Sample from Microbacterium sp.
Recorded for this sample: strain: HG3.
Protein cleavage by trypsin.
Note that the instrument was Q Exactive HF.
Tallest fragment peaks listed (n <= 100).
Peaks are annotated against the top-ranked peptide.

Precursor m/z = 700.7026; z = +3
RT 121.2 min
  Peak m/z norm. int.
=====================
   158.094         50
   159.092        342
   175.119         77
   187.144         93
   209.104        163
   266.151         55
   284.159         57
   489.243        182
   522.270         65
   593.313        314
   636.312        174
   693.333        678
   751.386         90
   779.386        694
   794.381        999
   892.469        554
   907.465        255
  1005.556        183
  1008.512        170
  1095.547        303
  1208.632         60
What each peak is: 175.119 y1 +R; 489.243 y5; 636.312 y6 +F; 693.333 y7 +G; 794.381 y8 +T; 907.465 y9 +I; 1008.512 y10 +T; 1095.547 y11 +S; 1208.632 y12 +L; 209.104 b2 +AH; 522.270 b5 +AEL; 779.386 b7 +AW; 892.469 b8 +I; 1005.556 b9 +L; 158.094 y1-NH3; 751.386 a7; 159.092 imm W
Best match: AHAELAWILSTITGFGEAGR
Assignment confidence: 0.99
Not ruled out: none
Mods: none
Theoretical neutral mass: 2099.0800 Da
Error: +2.8 ppm
Matched intensity: 91%
Bonds covered: 12 of 19
Protein: Tryptophan--tRNA ligase (trpS, A0AAJ5VDB3)
Location: 88-107
Measured neutral mass: 2099.086 Da
Order not fixed by the main ion series: A1-H2, A3-L5, A6-W7, G16-G19